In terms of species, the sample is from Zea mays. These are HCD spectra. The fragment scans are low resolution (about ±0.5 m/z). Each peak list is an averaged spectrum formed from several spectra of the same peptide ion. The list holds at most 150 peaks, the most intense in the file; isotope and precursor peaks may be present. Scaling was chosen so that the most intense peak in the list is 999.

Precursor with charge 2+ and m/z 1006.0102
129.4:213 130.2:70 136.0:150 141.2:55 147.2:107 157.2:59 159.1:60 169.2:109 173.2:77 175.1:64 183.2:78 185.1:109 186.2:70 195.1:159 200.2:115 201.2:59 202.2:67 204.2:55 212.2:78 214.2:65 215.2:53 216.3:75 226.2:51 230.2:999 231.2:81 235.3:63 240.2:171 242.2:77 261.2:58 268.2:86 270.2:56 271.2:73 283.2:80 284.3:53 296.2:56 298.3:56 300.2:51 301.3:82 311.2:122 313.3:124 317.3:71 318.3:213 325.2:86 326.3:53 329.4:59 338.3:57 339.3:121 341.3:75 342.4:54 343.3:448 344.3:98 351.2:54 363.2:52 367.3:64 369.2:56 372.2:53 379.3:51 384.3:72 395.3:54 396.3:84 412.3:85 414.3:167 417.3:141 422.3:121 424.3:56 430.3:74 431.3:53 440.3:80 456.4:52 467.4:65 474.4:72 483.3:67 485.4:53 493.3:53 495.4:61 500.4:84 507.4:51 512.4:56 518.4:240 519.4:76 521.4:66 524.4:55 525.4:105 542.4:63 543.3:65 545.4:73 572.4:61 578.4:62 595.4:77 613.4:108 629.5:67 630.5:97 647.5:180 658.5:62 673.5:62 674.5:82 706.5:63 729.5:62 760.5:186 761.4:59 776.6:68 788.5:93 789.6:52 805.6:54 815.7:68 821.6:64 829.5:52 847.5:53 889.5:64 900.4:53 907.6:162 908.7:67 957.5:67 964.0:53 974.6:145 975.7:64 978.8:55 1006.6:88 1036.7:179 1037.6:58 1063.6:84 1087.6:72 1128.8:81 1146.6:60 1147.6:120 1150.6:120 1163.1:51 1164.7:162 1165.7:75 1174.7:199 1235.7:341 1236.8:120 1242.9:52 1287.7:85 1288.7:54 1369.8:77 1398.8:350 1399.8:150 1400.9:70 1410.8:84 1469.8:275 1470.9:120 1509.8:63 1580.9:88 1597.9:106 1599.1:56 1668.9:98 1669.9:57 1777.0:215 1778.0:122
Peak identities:
136.0 → imm. Y
147.2 → y1
202.2 → a2
212.2 → b2-18
230.2 → b2
261.2 → y2
300.2 → y3-18
301.3 → y3-17
318.3 → y3
325.2 → b3-18
343.3 → b3
396.3 → b4-18
414.3 → b4
417.3 → y4
500.4 → y5-18
518.4 → y5
519.4 → y5 M+1
524.4 → b5-18
525.4 → b5-17
542.4 → b5
595.4 → b6-18
613.4 → b6
629.5 → y6-18
630.5 → y6-17
647.5 → y6
760.5 → y7
761.4 → y7 M+1
776.6 → b7
829.5 → b8-18
847.5 → b8
889.5 → y8-18
907.6 → y8
908.7 → y8 M+1
957.5 → b9-18
1036.7 → y9
1037.6 → y9 M+1
1087.6 → b10-17
1146.6 → y10-18
1147.6 → y10-17
1164.7 → y10
1165.7 → y10 M+1
1235.7 → y11
1236.8 → y11 M+1
1398.8 → y12
1399.8 → y12 M+1
1469.8 → y13
1470.9 → y13 M+1
1580.9 → y14-17
1597.9 → y14
1599.1 → y14 M+1
1668.9 → y15
1669.9 → y15 M+1
Sequences that fit:
1. TQLAQAYAQEFLETVGNK (99%)
Mods: none